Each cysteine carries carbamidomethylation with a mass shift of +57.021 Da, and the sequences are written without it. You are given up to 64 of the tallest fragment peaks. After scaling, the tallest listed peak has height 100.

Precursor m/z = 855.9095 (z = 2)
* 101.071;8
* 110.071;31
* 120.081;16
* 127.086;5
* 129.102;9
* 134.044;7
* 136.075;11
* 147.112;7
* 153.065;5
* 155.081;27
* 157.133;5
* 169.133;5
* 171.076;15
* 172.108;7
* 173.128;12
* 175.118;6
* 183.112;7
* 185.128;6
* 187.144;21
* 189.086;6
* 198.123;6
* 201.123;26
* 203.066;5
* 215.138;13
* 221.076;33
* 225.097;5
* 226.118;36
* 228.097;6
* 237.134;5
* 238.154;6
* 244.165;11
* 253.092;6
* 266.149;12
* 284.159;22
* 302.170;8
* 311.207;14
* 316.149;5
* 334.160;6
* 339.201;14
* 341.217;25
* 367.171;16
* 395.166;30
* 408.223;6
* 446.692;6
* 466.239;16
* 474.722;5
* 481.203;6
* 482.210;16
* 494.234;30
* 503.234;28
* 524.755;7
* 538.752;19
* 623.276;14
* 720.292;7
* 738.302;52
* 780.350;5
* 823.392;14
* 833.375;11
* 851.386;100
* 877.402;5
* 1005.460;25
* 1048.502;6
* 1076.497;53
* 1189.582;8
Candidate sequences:
  AADHVEDLPGALSTLSD (firm)
Mass error: -3.7 ppm; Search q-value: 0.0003; Order not shown by the fragments: A1-H4, S13-T14
Annotated peaks: b8 851.386 | b11 1076.497 | b7 738.302 | internal-PGA 226.118 | y2 221.076 | immonium H 110.071 | b4 395.166 | b5 494.234 | b10²⁺ 503.234 | internal-PG 155.081 | internal-LS 201.123 | b10 1005.460 | internal-LST-H2O 284.159 | internal-TL-CO 187.144 | b11²⁺ 538.752 | a4 367.171 | a5 466.239 | internal-ST-H2O 171.076 | a8 823.392 | internal-LPGA 339.201 | b6 623.276 | internal-TL 215.138 | internal-LS-CO 173.128 | b8-H2O 833.375 | internal-LST 302.170 | b12 1189.582 | y1 134.044 | internal-LS-H2O 183.112 | b7-H2O 720.292 | internal-DHVE 481.203 | y3 334.160 | internal-ST 189.086 | a11 1048.502 | internal-AL 185.128 | internal-DH 253.092 | internal-DH-CO 225.097 | y3-H2O 316.149 | internal-HV 237.134 | internal-PG-CO 127.086 | y2-H2O 203.066 | b9²⁺ 474.722 | internal-AL-CO 157.133

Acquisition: The sample under study is from Rattus norvegicus. Sample conditions: method: nanoLC-MS/MS, data-dependent acquisition, label-free. The protease used was trypsin.